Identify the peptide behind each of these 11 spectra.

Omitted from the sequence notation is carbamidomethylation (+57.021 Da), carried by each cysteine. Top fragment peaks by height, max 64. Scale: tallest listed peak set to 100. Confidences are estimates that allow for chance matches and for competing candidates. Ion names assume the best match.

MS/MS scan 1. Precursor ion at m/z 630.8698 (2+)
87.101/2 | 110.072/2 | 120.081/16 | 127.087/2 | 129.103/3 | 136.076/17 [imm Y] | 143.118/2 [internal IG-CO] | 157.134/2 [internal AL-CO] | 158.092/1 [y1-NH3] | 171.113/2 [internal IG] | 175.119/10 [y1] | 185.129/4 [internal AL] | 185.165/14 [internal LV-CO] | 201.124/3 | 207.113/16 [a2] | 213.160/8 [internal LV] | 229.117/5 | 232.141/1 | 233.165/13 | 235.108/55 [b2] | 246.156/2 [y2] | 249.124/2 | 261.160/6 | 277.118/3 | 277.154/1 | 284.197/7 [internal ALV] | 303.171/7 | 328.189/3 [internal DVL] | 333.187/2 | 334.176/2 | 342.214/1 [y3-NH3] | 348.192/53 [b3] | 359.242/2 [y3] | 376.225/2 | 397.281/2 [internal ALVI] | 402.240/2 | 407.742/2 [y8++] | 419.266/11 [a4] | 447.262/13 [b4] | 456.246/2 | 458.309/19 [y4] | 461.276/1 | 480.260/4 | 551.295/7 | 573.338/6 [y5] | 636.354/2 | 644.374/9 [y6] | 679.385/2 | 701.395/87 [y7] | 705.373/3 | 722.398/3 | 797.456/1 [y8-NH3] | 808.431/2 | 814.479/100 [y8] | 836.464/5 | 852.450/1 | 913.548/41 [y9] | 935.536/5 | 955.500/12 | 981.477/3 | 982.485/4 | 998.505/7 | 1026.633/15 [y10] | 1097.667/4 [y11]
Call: YALVIGADVLAR
Assignment confidence: 99%

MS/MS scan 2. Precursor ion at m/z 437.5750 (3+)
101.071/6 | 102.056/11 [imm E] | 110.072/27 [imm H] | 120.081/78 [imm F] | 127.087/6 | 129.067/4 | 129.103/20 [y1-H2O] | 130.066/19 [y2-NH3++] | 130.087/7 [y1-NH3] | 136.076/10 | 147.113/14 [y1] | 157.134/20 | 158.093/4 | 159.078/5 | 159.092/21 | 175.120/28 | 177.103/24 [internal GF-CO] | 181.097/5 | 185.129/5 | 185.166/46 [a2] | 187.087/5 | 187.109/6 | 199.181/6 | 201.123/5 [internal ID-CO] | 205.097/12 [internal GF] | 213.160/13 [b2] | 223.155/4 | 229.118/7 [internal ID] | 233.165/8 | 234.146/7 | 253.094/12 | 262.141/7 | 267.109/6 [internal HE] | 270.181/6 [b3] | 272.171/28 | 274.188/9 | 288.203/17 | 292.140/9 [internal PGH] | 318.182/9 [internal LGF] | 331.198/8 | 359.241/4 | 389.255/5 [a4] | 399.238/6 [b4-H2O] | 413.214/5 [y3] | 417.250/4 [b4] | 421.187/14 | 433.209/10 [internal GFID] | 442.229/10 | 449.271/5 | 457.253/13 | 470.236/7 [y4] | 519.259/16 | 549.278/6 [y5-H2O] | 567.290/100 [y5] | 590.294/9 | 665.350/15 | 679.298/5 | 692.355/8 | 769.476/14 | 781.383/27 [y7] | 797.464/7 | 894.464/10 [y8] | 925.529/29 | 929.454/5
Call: VLGFIDVPGHEK
Assignment confidence: 99%

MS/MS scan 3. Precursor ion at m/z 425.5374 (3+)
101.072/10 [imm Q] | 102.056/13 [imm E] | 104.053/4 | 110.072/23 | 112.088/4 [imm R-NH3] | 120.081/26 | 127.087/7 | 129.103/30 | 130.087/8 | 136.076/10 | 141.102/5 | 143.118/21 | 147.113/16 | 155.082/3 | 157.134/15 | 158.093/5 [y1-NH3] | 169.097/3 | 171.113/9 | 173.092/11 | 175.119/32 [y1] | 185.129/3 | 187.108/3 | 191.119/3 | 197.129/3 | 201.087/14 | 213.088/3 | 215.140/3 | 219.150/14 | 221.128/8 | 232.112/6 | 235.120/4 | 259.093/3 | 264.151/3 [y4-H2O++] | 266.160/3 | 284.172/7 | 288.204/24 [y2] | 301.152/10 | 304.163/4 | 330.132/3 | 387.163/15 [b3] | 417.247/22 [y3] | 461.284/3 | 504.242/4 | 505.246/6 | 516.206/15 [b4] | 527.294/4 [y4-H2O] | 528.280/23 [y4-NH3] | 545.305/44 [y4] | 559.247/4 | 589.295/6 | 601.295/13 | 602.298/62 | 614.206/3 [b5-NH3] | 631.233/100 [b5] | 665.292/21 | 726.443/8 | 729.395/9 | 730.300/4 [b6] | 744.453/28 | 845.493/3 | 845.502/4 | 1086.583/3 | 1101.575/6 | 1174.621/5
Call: RDDEDVQEIR
Assignment confidence: 99%

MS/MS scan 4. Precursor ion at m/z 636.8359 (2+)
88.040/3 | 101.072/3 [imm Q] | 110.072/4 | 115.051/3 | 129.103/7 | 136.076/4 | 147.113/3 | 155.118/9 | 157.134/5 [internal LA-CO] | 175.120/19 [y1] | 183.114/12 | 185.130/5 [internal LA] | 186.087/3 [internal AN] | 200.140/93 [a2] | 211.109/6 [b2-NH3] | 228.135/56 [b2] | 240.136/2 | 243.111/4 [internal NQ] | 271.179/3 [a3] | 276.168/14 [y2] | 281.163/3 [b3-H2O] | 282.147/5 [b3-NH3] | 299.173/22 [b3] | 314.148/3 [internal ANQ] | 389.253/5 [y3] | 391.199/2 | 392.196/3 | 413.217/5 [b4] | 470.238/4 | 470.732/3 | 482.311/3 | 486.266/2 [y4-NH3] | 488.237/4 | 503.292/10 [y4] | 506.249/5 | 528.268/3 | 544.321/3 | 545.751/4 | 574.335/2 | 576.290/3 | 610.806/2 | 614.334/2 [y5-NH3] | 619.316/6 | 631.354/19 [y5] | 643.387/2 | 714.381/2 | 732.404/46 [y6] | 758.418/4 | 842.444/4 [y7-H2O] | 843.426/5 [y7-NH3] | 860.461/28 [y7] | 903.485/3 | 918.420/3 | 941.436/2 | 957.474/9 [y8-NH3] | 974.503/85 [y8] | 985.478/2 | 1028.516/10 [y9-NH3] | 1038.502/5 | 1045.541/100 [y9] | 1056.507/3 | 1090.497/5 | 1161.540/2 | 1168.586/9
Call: NLANQTQNITR
Assignment confidence: 99%

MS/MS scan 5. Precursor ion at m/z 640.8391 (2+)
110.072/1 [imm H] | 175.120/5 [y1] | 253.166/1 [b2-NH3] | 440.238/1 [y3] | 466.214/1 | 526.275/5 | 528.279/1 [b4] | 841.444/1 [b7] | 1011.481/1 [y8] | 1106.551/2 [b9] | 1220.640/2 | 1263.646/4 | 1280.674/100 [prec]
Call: LREEIAEQHR
Assignment confidence: 90%

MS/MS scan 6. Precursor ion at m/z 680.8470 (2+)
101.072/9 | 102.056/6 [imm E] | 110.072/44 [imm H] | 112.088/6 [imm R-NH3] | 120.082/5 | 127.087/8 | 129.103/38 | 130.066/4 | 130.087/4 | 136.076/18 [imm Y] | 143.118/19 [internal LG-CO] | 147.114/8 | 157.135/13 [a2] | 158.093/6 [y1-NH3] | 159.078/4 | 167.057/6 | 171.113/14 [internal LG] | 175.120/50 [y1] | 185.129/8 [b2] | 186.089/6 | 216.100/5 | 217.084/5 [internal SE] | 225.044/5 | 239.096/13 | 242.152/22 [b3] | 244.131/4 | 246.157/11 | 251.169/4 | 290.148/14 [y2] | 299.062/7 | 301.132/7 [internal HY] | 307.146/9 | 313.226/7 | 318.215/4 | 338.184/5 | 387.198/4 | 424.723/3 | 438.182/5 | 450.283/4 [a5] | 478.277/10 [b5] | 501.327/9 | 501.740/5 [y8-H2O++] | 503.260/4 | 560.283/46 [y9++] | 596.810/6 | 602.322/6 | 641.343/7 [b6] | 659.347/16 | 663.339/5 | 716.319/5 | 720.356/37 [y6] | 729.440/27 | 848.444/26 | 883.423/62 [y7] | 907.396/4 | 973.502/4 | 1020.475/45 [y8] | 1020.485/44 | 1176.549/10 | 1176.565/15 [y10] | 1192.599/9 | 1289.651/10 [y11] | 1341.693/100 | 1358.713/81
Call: ALGVHYTLSEDR
Assignment confidence: 99%

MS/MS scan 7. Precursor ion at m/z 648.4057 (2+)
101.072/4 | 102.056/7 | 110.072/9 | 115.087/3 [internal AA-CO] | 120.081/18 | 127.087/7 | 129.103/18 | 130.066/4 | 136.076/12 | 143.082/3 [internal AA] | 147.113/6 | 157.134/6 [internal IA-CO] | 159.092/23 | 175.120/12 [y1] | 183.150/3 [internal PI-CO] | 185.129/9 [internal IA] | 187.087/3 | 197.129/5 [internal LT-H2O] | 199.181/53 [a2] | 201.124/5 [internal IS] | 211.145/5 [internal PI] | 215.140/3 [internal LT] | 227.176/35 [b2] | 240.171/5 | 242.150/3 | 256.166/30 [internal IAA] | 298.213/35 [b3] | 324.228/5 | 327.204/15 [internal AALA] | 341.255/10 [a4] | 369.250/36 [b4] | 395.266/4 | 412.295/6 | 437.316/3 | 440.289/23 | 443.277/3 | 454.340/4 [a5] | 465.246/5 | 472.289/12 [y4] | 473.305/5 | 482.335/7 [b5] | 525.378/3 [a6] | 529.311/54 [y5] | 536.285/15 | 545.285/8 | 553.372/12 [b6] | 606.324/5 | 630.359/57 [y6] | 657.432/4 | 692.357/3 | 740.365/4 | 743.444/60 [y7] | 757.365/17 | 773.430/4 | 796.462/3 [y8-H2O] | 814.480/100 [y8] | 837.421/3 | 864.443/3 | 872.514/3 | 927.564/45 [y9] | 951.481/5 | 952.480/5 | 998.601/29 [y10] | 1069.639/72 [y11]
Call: LIAALALTGPISR
Assignment confidence: 99%

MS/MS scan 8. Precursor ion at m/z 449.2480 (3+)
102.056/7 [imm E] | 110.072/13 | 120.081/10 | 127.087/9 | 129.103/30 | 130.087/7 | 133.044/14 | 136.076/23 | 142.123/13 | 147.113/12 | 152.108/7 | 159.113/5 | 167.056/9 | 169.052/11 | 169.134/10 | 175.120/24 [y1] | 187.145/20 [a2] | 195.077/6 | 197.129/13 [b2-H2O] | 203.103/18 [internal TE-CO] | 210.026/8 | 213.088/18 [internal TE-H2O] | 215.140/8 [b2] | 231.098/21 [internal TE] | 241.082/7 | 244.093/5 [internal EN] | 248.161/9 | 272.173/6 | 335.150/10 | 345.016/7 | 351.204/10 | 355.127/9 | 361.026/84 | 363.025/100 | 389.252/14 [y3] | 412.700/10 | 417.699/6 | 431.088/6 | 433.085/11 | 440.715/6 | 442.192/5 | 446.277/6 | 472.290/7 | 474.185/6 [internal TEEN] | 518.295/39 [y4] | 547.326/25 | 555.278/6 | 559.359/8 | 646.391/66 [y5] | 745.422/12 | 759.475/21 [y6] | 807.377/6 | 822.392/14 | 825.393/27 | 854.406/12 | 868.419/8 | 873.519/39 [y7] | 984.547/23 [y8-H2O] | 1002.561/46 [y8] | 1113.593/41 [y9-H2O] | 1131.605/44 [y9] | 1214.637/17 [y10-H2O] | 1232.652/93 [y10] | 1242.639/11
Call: LTEENIKETLR
Assignment confidence: 99%

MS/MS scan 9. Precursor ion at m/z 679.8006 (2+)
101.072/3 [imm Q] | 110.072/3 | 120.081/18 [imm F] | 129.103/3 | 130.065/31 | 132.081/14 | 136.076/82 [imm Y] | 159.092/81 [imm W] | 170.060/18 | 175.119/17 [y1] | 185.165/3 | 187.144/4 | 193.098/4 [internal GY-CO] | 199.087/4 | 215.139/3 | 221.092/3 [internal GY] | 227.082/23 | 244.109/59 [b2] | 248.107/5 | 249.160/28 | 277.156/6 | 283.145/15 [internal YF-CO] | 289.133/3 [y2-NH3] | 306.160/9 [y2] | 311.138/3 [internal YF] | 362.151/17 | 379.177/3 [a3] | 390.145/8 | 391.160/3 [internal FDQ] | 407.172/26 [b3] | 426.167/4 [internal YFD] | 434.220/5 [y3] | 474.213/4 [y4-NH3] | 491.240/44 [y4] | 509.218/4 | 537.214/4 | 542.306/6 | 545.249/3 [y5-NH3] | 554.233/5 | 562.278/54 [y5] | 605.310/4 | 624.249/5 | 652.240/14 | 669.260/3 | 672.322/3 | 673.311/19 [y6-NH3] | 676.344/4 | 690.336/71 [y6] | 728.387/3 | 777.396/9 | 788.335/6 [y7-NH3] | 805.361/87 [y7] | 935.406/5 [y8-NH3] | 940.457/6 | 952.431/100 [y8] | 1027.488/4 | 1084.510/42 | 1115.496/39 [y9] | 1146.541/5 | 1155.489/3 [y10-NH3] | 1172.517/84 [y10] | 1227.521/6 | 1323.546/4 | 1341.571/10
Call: WGYFDQAGQMR
Assignment confidence: 99%

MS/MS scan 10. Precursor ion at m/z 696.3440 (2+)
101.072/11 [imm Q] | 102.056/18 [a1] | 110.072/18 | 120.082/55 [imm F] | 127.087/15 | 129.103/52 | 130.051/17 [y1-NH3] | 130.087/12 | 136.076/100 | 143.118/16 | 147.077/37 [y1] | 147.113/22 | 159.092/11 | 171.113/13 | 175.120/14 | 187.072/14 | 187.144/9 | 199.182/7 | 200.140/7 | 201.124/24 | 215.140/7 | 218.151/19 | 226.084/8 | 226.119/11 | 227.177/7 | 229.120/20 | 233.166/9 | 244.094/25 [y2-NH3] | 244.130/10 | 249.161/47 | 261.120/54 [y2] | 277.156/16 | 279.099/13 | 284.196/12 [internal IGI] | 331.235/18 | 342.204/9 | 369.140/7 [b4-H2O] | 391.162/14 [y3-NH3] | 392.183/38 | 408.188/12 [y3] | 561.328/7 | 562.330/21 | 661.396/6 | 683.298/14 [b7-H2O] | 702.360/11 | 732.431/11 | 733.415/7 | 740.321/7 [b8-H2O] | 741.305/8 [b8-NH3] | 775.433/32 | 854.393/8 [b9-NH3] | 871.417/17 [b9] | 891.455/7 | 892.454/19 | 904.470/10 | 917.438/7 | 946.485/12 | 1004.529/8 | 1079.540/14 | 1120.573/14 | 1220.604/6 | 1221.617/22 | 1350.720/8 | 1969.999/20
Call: EAGESNIGIIFNQ
Assignment confidence: 90%

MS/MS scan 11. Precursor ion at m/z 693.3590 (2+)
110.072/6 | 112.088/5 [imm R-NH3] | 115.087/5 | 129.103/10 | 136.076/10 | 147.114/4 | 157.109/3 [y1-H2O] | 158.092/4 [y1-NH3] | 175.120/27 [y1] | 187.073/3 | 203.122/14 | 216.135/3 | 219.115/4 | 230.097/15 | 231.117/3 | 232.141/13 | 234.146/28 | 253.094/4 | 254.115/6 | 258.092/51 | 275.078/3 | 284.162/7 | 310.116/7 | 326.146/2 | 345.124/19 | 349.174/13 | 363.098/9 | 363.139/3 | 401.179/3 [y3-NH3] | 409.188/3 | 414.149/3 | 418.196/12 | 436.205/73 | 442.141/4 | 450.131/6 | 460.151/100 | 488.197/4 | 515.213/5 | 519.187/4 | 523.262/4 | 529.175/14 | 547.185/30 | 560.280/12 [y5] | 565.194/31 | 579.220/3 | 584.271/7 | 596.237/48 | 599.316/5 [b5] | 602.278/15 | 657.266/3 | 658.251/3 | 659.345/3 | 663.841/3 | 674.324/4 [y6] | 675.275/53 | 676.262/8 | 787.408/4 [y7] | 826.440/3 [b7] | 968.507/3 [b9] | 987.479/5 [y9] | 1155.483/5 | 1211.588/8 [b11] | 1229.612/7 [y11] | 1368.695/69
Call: RLEAELNAANER
Assignment confidence: 90%

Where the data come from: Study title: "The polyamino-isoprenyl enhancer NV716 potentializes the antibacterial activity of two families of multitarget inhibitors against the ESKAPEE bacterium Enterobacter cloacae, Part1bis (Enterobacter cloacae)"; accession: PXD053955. Origin (species): Enterobacter cloacae. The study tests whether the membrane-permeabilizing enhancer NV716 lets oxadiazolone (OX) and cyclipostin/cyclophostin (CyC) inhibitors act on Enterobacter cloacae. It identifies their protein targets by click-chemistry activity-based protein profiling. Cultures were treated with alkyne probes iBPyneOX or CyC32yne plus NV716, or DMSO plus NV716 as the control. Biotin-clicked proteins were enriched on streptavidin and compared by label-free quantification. Protease used: trypsin. The mass spectrometer used for acquisition was Q Exactive Plus. The software merged each recognised isotope cluster into one peak at charge 1.